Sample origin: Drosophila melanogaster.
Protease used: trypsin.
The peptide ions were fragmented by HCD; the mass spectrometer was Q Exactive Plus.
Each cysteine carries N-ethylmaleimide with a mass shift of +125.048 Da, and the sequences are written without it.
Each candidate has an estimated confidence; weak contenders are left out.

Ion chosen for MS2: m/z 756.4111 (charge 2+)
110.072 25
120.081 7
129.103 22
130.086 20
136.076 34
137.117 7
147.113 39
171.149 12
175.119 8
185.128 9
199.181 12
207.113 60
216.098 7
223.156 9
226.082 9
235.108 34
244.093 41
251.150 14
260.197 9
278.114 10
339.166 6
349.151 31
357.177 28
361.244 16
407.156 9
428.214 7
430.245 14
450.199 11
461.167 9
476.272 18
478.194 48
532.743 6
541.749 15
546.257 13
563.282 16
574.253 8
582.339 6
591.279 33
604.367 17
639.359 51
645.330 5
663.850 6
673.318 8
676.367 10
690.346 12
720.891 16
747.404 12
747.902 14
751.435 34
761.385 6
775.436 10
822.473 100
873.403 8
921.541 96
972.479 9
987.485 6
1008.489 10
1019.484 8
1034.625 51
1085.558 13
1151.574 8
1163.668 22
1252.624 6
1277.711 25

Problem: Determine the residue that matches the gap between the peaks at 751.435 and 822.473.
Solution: Gap 71.038: alanine (A), residue mass 71.037.

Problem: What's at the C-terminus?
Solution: K (lysine).

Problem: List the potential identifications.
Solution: AYNELVAFKDTIK (confidence 0.99)

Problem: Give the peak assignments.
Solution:
y7	822.473
y8	921.541
a2	207.113
y11++	639.359
y9	1034.625
b4	478.194
int(NE)	244.093
y1	147.113
y6	751.435
b2	235.108
imm(Y)	136.076
b5	591.279
b3	349.151
int(NEL)	357.177
y11	1277.711
y10	1163.668
y1-H2O	129.103
y1-NH3	130.086
y4	476.272
y5	604.367
y3	361.244
a5	563.282
y12++	720.891
parent-NH3++	747.902
b6	690.346
parent-H2O++	747.404
a4	450.199
int(YN)	278.114
int(NE-H2O)	226.082
b4-NH3	461.167
int(YNE)	407.156
y2	260.197
b5-NH3	574.253
b10	1151.574
b6-NH3	673.318
int(NE-CO)	216.098
imm(F)	120.081
int(NEL-H2O)	339.166
b11	1252.624
b7	761.385
y10++	582.339

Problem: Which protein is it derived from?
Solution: Chaperonin containing TCP1 subunit 6 (CCT6, Q9VXQ5), residues 420 to 432.

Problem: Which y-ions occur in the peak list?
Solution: y1, y2, y3, y4, y5, y6, y7, y8, y9, y10, y11 and y12.

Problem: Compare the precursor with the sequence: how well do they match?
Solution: The error is +3.0 ppm, given a calculated m/z of 756.4088.

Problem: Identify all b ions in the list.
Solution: b2, b3, b4, b5, b6, b7, b10 and b11.